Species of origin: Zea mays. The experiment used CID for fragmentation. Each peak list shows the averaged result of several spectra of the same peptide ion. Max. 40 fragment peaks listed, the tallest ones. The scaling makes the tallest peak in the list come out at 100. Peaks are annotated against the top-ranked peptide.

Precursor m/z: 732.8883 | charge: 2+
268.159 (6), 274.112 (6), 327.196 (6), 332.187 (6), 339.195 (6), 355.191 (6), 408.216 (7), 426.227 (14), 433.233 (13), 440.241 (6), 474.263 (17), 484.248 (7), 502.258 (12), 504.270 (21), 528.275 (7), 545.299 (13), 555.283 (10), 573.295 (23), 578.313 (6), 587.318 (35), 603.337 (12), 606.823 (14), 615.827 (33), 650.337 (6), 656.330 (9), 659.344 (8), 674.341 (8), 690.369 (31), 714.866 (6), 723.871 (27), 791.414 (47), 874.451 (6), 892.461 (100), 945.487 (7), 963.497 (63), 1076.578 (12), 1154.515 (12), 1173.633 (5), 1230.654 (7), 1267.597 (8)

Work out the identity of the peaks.
m/z 268.159: internal GPL
m/z 274.112: b3-H2O
m/z 332.187: y3
m/z 339.195: internal GPLA
m/z 355.191: internal SGPL
m/z 433.233: y4
m/z 474.263: a5
m/z 484.248: b5-H2O
m/z 502.258: b5
m/z 504.270: y5
m/z 545.299: a6
m/z 555.283: b6-H2O
m/z 573.295: b6
m/z 578.313: y12-H2O^2+
m/z 587.318: y12^2+
m/z 603.337: y6
m/z 606.823: y13-H2O^2+
m/z 615.827: y13^2+
m/z 650.337: y14-H2O^2+
m/z 656.330: b7-H2O
m/z 659.344: y14^2+
m/z 674.341: b7
m/z 690.369: y7
m/z 723.871: precursor-H2O^2+
m/z 791.414: y8
m/z 874.451: y9-H2O
m/z 892.461: y9
m/z 945.487: y10-H2O
m/z 963.497: y10
m/z 1076.578: y11
m/z 1173.633: y12
m/z 1230.654: y13

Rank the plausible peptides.
FSGPLATTSVATNAK
Conf.: 0.99

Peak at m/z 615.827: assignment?
You are looking at y13^2+ at m/z 615.827, which corresponds to the last 13 residues (GPLATTSVATNAK), charge 2+.

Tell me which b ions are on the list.
b5, b6 and b7.